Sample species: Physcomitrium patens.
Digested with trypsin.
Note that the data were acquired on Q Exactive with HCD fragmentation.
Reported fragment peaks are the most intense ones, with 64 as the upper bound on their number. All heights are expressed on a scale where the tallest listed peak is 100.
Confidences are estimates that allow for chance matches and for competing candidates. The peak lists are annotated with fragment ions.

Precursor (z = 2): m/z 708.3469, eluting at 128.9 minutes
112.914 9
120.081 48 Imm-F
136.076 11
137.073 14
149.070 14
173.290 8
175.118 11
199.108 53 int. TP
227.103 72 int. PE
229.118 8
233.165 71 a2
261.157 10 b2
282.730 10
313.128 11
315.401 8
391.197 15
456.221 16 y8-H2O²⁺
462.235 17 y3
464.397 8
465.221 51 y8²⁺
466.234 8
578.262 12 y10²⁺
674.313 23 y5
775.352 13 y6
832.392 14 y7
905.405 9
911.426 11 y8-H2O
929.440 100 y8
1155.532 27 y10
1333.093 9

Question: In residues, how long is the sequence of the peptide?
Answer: Length: 12 residues.

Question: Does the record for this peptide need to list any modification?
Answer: Modifications to report: none.

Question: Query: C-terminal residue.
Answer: K, that is, lysine.

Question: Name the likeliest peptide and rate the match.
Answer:
* FIPEPGTPDWEK (0.99)

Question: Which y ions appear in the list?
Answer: y3, y5, y6, y7, y8 and y10.

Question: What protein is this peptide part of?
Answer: Lipoxygenase-6 (A4ZFZ1), residues 832 to 843; the same sequence is also encoded elsewhere (other genes: 1).